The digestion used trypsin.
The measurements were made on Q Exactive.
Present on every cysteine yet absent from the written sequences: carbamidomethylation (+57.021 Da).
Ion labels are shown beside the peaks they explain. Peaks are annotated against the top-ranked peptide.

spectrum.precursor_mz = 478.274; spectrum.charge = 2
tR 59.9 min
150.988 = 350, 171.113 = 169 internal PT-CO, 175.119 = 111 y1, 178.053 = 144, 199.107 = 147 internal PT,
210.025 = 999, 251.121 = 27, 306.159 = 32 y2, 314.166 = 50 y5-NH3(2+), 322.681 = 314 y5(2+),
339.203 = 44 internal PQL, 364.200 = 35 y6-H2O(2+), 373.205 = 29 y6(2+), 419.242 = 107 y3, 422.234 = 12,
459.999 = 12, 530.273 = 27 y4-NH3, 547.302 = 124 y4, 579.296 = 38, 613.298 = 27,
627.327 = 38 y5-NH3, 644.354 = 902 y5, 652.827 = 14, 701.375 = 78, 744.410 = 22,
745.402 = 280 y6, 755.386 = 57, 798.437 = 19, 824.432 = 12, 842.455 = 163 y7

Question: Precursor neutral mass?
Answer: Using (m/z − 1.00728) × 2, the mass is 954.533 Da.

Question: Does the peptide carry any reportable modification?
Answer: No, nothing to report.

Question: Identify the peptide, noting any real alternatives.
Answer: LPTPQLMR (99%)

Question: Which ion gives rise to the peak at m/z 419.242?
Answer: m/z 419.242 is y3: the last 3 residues (LMR), charge 1+.

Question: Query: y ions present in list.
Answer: y1, y2, y3, y4, y5, y6 and y7.

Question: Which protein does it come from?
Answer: Complement component C8 beta chain (c8b, A0A1S3R506), residues 1094 to 1101.